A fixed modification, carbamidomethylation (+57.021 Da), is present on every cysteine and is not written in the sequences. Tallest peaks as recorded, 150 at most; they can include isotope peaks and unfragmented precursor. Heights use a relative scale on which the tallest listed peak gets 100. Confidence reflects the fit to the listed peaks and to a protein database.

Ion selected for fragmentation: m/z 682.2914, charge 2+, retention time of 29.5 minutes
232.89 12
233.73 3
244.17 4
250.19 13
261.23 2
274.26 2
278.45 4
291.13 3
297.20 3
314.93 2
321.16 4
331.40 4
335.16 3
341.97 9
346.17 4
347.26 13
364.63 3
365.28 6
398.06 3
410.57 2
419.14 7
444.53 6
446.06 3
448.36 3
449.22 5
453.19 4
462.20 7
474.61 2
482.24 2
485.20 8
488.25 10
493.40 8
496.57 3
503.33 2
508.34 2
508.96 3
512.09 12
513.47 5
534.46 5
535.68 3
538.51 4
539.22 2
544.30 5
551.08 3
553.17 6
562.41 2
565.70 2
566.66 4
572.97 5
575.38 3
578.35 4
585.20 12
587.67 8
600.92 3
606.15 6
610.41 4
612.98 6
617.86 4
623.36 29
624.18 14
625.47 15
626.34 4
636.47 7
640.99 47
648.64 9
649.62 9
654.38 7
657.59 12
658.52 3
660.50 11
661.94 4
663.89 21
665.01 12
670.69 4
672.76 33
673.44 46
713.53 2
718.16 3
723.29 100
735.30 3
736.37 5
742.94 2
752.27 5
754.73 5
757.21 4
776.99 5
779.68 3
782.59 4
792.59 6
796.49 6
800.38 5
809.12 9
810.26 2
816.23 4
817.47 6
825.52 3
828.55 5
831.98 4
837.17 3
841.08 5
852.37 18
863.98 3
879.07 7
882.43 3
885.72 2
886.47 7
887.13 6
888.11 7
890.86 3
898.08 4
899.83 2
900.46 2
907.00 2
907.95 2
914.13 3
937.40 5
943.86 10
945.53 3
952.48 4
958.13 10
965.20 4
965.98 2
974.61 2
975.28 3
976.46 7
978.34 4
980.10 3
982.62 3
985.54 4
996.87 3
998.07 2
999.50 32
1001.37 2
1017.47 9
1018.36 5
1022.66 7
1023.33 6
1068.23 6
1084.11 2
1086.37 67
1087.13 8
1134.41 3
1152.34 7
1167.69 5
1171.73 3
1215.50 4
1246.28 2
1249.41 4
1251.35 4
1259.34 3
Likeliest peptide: NYSFEPSGFCR [near certain]
Modified residues: only the fixed ones
Theoretical neutral mass: 1362.5663 Da
Mass error: +1.4 ppm
Bond coverage: 8 of 10
Protein match: Vitamin B12-dependent ribonucleotide reductase (Amuc_1970, B2UNR7)
Protein positions: 1043-1053
Species: Akkermansia muciniphila
Measured neutral mass: 1362.568 Da
Order taken from the database: P6-S7, C10-R11
Labelled peaks:
ion	m/z
y(6)	723.29
y(9)	1086.37
b(5)	640.99
prec-18^2	673.44
y(8)	999.50
b(5)-18	623.36
y(7)	852.37
y(10)^2	625.47
b(3)-18	347.26
a(2)	250.19
b(4)	512.09
y(10)	1249.41
b(8)	882.43
y(2)	335.16
y(3)	482.24
y(4)	539.22

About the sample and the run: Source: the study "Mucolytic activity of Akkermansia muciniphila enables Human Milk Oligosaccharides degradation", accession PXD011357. The sample was sourced from Akkermansia muciniphila ATCC BAA-835. Experimental condition: strain: Muc T (ATCC BAA-835); material: cells; genotype: wild type; medium: basal medium with 0.5% purified mucin; time: 15 h. Digestion was done with trypsin. MS2 spectra: CID, acquired on LTQ Orbitrap. Fragment masses are of low resolution, good to about 0.5 m/z.